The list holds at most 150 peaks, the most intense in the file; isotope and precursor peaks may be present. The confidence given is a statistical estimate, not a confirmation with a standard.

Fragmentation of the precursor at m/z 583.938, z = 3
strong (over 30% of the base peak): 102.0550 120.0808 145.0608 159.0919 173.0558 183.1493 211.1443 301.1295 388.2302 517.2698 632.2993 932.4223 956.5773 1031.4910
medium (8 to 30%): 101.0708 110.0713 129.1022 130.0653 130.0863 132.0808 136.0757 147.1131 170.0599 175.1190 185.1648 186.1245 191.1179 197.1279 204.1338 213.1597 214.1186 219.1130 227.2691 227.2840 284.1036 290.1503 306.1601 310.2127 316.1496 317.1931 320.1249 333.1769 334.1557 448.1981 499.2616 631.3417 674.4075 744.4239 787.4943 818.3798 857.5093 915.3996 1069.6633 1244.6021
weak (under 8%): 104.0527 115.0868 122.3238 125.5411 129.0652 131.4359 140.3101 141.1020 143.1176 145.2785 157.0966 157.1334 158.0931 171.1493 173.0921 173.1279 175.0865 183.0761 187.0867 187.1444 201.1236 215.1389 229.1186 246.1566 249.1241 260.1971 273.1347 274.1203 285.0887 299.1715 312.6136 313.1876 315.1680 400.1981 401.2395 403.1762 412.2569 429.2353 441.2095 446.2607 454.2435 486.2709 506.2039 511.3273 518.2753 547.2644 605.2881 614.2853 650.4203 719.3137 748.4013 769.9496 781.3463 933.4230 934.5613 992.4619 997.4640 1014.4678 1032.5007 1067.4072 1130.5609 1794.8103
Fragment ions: 159.0919: Imm-W; 120.0808: Imm-F; 102.0550: Imm-E; 173.0558: b1; 632.2993: y6; 517.2698: y5; 932.4223: b7; 388.2302: y4; 1031.4910: y9; 145.0608: a1; 301.1295: int WN; 448.1981: int FWN; 175.1190: y1; 818.3798: b6; 186.1245: int NV-CO; 214.1186: int NV; 334.1557: int FW; 306.1601: int FW-CO; 320.1249: b2; 317.1931: y3; 1244.6021: y11; 499.2616: y5-H2O; 915.3996: b7-NH3; 1014.4678: y9-NH3; 933.4230: b7 isotope; 1130.5609: y10; 158.0931: y1-NH3; 400.1981: int WNV; 719.3137: b5; 273.1347: int WN-CO; 547.2644: int FWNV; 614.2853: y6-H2O; 246.1566: y2; 313.1876: int NVV; 1032.5007: y9 isotope; 506.2039: b3; 518.2753: y5 isotope
Peptide: [Carbamyl]-EFWNVVNWDEAAAR (0.90)
Modifications: carbamylation on the N-terminus; Elemental formula: C79H108N22O24; Theoretical neutral mass: 1748.7907 Da; Bonds covered: 13 of 13; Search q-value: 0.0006; Measured neutral mass: 1748.792 Da; Order not fixed by the main ion series: none

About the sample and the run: The sample was digested using trypsin. Fragmentation was done with HCD.